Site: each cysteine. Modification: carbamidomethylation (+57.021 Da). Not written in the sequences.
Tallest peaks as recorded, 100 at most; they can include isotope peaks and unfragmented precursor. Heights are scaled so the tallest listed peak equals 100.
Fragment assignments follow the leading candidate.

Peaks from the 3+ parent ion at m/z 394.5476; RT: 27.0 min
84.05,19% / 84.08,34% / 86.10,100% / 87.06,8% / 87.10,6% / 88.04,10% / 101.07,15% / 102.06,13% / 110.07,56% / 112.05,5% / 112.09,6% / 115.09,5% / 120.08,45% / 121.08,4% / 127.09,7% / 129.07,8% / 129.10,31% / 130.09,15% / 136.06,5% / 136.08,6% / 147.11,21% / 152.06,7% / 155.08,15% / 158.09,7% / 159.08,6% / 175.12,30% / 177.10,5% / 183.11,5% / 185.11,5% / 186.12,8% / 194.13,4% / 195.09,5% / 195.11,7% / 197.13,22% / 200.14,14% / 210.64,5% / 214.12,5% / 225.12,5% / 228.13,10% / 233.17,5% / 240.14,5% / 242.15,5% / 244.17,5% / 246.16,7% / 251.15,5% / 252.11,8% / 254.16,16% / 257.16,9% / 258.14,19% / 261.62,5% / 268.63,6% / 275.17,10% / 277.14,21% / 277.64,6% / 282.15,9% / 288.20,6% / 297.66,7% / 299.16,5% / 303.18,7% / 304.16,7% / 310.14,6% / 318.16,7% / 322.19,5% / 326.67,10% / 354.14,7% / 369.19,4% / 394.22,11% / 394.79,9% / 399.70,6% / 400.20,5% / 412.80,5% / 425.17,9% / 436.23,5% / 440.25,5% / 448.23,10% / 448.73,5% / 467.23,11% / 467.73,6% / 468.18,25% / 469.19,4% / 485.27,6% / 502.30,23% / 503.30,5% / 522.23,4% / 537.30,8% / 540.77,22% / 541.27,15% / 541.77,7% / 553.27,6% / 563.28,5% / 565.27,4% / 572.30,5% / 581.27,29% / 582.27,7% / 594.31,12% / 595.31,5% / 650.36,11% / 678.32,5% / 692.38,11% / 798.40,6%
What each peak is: 147.11 is y1, 275.17 is y2, 502.30 is y4, 354.14 is b3, 468.18 is b4, 581.27 is b5, 129.10 is y1-H2O, 130.09 is y1-NH3, 257.16 is y2-H2O, 258.14 is y2-NH3, 485.27 is y4-NH3, 553.27 is a5, 84.05 is E-H2O immonium, 84.08 is K-NH3 immonium, 86.10 is L/I immonium, 87.06 is N immonium, 101.07 is Q immonium, 102.06 is E immonium, 110.07 is H immonium, 87.10 is L/I immonium M+1, 469.19 is b4 M+1, 503.30 is y4 M+1, 582.27 is b5 M+1
Putative IDs:
#1 SEHNLVNIQK, high
Elemental formula: C50H84N16O17; Intensity explained: 42%; Protein's organism: Homo sapiens

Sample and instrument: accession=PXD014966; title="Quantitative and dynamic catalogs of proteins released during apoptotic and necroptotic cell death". Sample organism: Homo sapiens. Sample conditions: treatment: vehicle (DMSO); time: 7 h; method: label-free. Enzymatic digestion was performed using trypsin. Fragmentation was done with HCD.